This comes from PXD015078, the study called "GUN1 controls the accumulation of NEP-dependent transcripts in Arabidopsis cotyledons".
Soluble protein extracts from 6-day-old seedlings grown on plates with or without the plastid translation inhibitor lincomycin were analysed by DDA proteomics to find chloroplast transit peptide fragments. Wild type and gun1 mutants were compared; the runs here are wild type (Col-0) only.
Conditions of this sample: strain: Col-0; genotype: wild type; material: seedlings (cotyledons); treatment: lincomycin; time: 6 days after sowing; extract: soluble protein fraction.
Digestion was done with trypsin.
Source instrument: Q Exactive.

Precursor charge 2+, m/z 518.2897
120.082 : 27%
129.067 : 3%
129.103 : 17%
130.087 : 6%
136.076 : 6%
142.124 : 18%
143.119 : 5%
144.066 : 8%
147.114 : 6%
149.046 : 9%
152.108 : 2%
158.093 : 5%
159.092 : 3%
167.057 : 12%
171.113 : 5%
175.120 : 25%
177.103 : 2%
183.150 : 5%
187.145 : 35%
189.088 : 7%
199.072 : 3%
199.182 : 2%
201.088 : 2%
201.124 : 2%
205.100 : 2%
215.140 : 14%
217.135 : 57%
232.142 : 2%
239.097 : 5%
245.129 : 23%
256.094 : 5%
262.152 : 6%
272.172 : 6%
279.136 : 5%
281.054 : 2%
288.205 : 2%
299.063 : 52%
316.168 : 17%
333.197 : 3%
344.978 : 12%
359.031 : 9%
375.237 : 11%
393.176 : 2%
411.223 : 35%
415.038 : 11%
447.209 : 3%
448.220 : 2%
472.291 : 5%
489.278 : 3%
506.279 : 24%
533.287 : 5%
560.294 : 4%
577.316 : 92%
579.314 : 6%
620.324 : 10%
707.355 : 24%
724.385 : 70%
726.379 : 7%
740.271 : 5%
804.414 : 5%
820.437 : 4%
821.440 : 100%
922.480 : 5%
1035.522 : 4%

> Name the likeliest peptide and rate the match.
ITPFAMLSR
How sure: very high, 99%

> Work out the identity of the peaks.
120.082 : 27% [immonium F]
129.067 : 3% [n/a]
129.103 : 17% [n/a]
130.087 : 6% [n/a]
136.076 : 6% [n/a]
142.124 : 18% [n/a]
143.119 : 5% [n/a]
144.066 : 8% [n/a]
147.114 : 6% [n/a]
149.046 : 9% [n/a]
152.108 : 2% [n/a]
158.093 : 5% [y1-NH3]
159.092 : 3% [n/a]
167.057 : 12% [n/a]
171.113 : 5% [n/a]
175.120 : 25% [y1]
177.103 : 2% [n/a]
183.150 : 5% [n/a]
187.145 : 35% [a2]
189.088 : 7% [n/a]
199.072 : 3% [n/a]
199.182 : 2% [n/a]
201.088 : 2% [n/a]
201.124 : 2% [LS internal]
205.100 : 2% [n/a]
215.140 : 14% [b2]
217.135 : 57% [n/a]
232.142 : 2% [n/a]
239.097 : 5% [n/a]
245.129 : 23% [y2-NH3]
256.094 : 5% [n/a]
262.152 : 6% [y2]
272.172 : 6% [n/a]
279.136 : 5% [n/a]
281.054 : 2% [n/a]
288.205 : 2% [n/a]
299.063 : 52% [n/a]
316.168 : 17% [PFA internal]
333.197 : 3% [n/a]
344.978 : 12% [n/a]
359.031 : 9% [n/a]
375.237 : 11% [y3]
393.176 : 2% [n/a]
411.223 : 35% [y7++]
415.038 : 11% [n/a]
447.209 : 3% [PFAM internal]
448.220 : 2% [n/a]
472.291 : 5% [n/a]
489.278 : 3% [n/a]
506.279 : 24% [y4]
533.287 : 5% [n/a]
560.294 : 4% [y5-NH3]
577.316 : 92% [y5]
579.314 : 6% [n/a]
620.324 : 10% [n/a]
707.355 : 24% [y6-NH3]
724.385 : 70% [y6]
726.379 : 7% [n/a]
740.271 : 5% [n/a]
804.414 : 5% [y7-NH3]
820.437 : 4% [n/a]
821.440 : 100% [y7]
922.480 : 5% [y8]
1035.522 : 4% [n/a]

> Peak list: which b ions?
b2.

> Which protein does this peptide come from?
Molybdopterin biosynthesis protein CNX1 (CNX1, Q39054), residues 576 to 584 (other genes whose proteins hold it: 2).